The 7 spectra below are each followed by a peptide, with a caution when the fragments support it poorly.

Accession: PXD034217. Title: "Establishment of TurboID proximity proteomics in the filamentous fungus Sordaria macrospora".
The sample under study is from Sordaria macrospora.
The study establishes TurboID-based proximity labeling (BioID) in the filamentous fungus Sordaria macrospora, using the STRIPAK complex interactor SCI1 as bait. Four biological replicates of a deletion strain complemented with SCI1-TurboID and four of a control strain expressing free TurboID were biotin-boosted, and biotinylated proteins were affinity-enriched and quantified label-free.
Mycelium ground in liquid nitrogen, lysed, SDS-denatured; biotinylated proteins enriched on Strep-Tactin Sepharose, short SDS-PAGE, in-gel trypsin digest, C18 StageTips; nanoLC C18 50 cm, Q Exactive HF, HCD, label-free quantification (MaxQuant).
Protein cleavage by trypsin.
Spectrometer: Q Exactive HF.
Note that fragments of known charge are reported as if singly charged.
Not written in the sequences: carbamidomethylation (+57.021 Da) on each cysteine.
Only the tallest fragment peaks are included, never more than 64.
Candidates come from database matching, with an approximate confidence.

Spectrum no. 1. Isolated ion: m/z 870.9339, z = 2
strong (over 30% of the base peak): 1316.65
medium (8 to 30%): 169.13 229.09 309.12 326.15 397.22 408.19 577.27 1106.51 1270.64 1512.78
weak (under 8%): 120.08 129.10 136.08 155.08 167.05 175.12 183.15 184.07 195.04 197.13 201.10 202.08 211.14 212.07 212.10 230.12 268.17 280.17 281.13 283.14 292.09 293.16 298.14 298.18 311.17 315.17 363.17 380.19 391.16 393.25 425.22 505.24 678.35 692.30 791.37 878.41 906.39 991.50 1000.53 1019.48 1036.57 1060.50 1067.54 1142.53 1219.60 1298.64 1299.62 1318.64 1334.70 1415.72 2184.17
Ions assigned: y1 +R at 175.12, y4 +TWD at 577.27, y5 +D at 692.30, y6 +V at 791.37, y7 +S[+27.9949] at 906.39, y8 +I at 1019.48, y9 +S at 1106.51, y10 +I at 1219.60, y11 +P at 1316.65, y12 +V at 1415.72, y13 +P at 1512.78, b2 +NN at 229.09, b3 +P at 326.15, b4 +V at 425.22, y11-H2O at 1298.64, y11-NH3 at 1299.62, b2-NH3 at 212.07, b3-NH3 at 309.12, b4-NH3 at 408.19, b5-NH3 at 505.24, a2 at 201.10, a4 at 397.22, internal PV-CO at 169.13, internal PI-CO at 183.15, internal PV at 197.13, internal PI at 211.14, internal NP at 212.10, internal PIS-H2O at 280.17, internal PIS at 298.18, internal NPV at 311.17
Call: NNPVPISIS[+27.9949]VDTWDR, 75%; else NNPVPIS[+27.9949]ISVDTWDR, 10%
The doubt is over which residue is modified.
Species: Sordaria macrospora

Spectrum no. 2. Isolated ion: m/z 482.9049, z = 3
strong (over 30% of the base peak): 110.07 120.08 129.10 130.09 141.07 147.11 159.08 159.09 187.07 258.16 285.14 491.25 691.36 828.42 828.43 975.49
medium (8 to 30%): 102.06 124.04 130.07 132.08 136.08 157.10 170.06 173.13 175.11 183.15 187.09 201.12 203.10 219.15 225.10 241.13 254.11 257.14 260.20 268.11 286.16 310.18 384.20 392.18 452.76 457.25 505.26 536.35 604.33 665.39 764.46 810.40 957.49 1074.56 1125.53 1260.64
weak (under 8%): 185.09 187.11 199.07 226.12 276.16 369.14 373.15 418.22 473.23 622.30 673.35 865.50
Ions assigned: y1 +K at 147.11, y2 +T[+27.9949] at 276.16, y5 +GGT at 491.25, y6 +I at 604.33, y7 +S at 691.36, y8 +H at 828.42, y9 +F at 975.49, y10 +V at 1074.56, y11 +W at 1260.64, b2 +GE at 187.07, b3 +W at 373.15, y1-H2O at 129.10, y1-NH3 at 130.09, y2-NH3++ at 130.07, y5-H2O at 473.23, y7-H2O at 673.35, y8-H2O at 810.40, y9-H2O at 957.49, y11-NH3++ at 622.30, a2 at 159.08, internal SI-CO at 173.13, internal SI at 201.12, internal HS at 225.10, internal FH-CO at 257.14, internal FH at 285.14, internal VFH at 384.20, immonium E at 102.06, immonium H at 110.07, immonium F at 120.08, immonium W at 159.09
Call: GEWVFHSIGGTT[+27.9949]K, 85%; else GEWVFHSIGGT[+27.9949]TK, 5%
The doubt is over which residue is modified.
Species: Sordaria macrospora
Order not shown by the fragments: G1-E2, G9-T11

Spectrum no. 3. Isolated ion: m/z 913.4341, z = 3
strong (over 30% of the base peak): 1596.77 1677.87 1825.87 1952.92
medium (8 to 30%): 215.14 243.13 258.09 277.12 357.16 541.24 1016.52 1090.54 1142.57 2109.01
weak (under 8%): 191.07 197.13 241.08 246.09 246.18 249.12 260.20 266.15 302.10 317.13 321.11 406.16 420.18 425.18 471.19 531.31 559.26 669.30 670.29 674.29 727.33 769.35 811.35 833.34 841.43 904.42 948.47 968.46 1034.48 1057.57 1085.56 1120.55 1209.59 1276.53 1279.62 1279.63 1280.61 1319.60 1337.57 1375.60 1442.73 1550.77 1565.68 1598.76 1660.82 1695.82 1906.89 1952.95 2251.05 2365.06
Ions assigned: y2 +LK at 260.20, y9 at 1085.56, y10 +G at 1142.57, y11 +H at 1279.63, y14 +PGY at 1596.77, y15 +V at 1695.82, y17 +PC at 1952.92, y19 +GV at 2109.01, y20++ +A at 1090.54, y21 +A at 2251.05, b2 +EI at 243.13, b5 +MNA at 559.26, y7-H2O at 841.43, y17-NH3++ at 968.46, b4-NH3 at 471.19, b5-H2O at 541.24, b7-H2O at 669.30, b7-NH3 at 670.29, b8-NH3 at 769.35, a2 at 215.14, internal VP at 197.13, internal MN at 246.09, internal PC at 258.09, internal MNA at 317.13, internal VPC at 357.16, internal PCVPGY at 674.29
Call: EIMNAAGVPCVPGYHGPEQS[+27.9949]VEQLK, 35%

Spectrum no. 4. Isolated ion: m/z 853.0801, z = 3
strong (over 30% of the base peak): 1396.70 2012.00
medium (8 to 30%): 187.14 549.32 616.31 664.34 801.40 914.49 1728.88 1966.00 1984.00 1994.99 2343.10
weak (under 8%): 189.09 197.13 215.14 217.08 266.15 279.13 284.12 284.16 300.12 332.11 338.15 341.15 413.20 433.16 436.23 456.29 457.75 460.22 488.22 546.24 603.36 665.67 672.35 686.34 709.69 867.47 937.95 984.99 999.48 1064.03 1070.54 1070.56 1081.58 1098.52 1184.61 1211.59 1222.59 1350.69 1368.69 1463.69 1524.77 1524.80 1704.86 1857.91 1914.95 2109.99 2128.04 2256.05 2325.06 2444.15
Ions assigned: y3 +NFR at 436.23, y4 +L at 549.32, y5 +D at 664.34, y6 +H at 801.40, y7 +L at 914.49, y7++ at 457.75, y10 +NGV at 1184.61, y12 +PS[+27.9949] at 1396.70, y13 +K at 1524.80, y15 +GF at 1728.88, y16 +E at 1857.91, y17 +G at 1914.95, y18 +P at 2012.00, y20 +ED at 2256.05, y21 +S at 2343.10, y22 +T at 2444.15, y22++ at 1222.59, b2 +IT at 215.14, b5 +SED at 546.24, y18-NH3 at 1994.99, y19-NH3 at 2109.99, b2-H2O at 197.13, b3-H2O at 284.16, b4-H2O at 413.20, a2 at 187.14, internal TS at 189.09, internal SE at 217.08, internal PGE at 284.12, internal SED at 332.11, internal PGEG at 341.15, internal TSED at 433.16, internal PGEGF at 488.22, internal PGEGFK at 616.31
Call: ITSEDPGEGFKPS[+27.9949]NGVLHDLNFR, 85%
Species: Sordaria macrospora
Order not shown by the fragments: E4-D5, G9-F10, P12-S13, N14-V16, N21-R23

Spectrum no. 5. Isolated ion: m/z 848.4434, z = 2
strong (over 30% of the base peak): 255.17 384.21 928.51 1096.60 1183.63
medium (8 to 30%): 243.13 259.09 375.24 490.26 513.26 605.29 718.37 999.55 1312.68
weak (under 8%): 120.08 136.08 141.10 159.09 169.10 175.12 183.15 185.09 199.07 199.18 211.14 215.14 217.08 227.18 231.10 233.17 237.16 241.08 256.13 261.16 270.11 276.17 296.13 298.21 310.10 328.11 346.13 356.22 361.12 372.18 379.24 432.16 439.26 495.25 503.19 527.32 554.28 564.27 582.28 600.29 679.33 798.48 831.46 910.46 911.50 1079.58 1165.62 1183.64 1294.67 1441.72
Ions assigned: y1 +R at 175.12, y2 +T at 276.17, y3 +V at 375.24, y4 +D at 490.26, y5 +D at 605.29, y6 +L at 718.37, y7 +L at 831.46, y8 +P at 928.51, y9 +A at 999.55, y10 +P at 1096.60, y11 +S at 1183.63, y12 +E at 1312.68, y13 +E at 1441.72, b2 +[+27.9949]-IL at 255.17, b3 +E at 384.21, b4 +E at 513.26, b5 +S at 600.29, y10-NH3 at 1079.58, y11-H2O at 1165.62, y12-H2O at 1294.67, b2-H2O at 237.16, b4-H2O at 495.25, b5-H2O at 582.28, b6-H2O at 679.33, a2 at 227.18, a3 at 356.22, internal PA-CO at 141.10, internal PA at 169.10, internal PL-CO at 183.15, internal SP at 185.09, internal ES-H2O at 199.07, internal PL at 211.14, internal LE-CO at 215.14, internal ES at 217.08, internal EE-CO at 231.10, internal EE-H2O at 241.08, internal LE at 243.13, internal SPA at 256.13, internal EE at 259.09, internal EES-H2O at 328.11, internal EES at 346.13, internal LEE at 372.18, internal PAPL at 379.24, internal PLLD at 439.26, internal PLLDD at 554.28
Call: [+27.9949]-ILEESPAPLLDDVTR, 90%
Species: Sordaria macrospora
Order not shown by the fragments: I1-L2

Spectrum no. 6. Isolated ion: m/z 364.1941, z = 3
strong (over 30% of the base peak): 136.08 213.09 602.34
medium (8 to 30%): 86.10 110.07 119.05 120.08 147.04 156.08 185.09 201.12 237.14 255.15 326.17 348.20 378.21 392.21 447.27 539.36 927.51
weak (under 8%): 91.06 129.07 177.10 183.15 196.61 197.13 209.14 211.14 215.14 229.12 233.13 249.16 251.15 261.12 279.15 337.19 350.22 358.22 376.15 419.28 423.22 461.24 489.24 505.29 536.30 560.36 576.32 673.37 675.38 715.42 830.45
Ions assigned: none made
Call: no reliable match

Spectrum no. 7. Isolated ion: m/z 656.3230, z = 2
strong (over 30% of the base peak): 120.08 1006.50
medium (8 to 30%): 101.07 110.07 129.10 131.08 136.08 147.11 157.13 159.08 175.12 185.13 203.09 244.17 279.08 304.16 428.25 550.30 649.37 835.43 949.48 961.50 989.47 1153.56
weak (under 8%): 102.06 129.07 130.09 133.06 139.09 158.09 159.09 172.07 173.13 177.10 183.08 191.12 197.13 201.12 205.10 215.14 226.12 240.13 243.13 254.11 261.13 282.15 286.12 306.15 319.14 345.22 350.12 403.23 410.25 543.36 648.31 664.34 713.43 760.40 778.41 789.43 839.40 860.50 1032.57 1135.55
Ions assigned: y1 +R at 175.12, y2 +E at 304.16, y3 +V at 403.23, y4 +F at 550.30, y5 +V at 649.37, y6 +T[+27.9949] at 778.41, y7 +G at 835.43, y8 +N at 949.48, y9 +G at 1006.50, y10 +F at 1153.56, b2 +SA at 159.08, b3 +F at 306.15, y1-NH3 at 158.09, y6-H2O at 760.40, y9-NH3 at 989.47, y10-H2O at 1135.55, a2 at 131.08, internal GN at 172.07, internal FG-CO at 177.10, internal FG at 205.10, internal FGN at 319.14, immonium E at 102.06, immonium F at 120.08
Call: SAFGNGT[+27.9949]VFVER, 90%
Species: Sordaria macrospora
Order not shown by the fragments: S1-A2